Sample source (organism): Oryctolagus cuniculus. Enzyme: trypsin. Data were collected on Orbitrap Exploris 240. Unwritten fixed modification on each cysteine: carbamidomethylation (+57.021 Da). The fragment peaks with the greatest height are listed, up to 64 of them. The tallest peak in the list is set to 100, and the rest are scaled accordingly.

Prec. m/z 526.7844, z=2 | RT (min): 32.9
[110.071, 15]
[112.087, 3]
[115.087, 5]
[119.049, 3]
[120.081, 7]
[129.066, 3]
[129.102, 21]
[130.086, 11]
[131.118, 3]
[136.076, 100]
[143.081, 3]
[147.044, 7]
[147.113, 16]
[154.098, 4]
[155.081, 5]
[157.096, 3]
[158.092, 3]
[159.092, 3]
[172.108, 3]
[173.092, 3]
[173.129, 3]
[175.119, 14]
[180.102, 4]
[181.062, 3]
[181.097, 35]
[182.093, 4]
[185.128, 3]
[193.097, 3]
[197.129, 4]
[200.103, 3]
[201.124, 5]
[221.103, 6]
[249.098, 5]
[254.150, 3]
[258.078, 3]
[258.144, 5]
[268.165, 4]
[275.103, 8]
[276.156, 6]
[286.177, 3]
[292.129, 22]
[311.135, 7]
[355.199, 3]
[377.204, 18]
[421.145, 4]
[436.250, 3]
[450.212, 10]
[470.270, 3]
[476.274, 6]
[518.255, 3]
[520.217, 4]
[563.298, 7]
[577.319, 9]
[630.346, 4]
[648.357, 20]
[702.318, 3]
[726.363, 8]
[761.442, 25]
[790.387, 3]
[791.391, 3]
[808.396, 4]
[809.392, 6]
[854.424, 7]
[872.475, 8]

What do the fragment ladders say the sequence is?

The precursor m/z of 526.7844 at charge 2+ translates to a neutral mass of 1051.554 Da.

y series from the C-terminal end, starting value H2O + H+ (19.018):
y1 147.113: +128.095 = K
y2 276.156: +129.043 = E
y3 377.204: +101.048 = T
y4 476.274: +99.070 = V
y5 577.319: +101.045 = T
y6 648.357: +71.038 = A
y7 761.442: +113.085 = L/I
Intact peptide (MH+) less the final y ion: 291.12 = a mass that would fit Q + Y

Sequence with mass gaps: {291.12}LATVTEK. L is written for L/I.

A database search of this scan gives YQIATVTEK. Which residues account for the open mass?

291.12: YQ, 291.122 by calculation
Total: 1051.555 Da calculated, 1051.554 Da from the precursor.

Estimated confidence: 0.99
Labelled peaks:
129.102,y1-18
130.086,y1-17
136.076,imm Y
147.113,y1
155.081,int. AT-18
173.092,int. AT
173.129,int. TV-28
185.128,int. IA
201.124,int. TV
258.144,y2-18
268.165,int. IAT-18
275.103,b2-17
276.156,y2
286.177,int. IAT
292.129,b2
377.204,y3
436.250,y8-18^2
476.274,y4
577.319,y5
630.346,y6-18
648.357,y6
761.442,y7
872.475,y8-17
Apparently also in the isolation window: QAQYLGMSR, charge 2, m/z 527.26; its peaks: y1 175.119, b2 200.103, y4 450.212, y5 563.298, y6 726.363, y7 854.424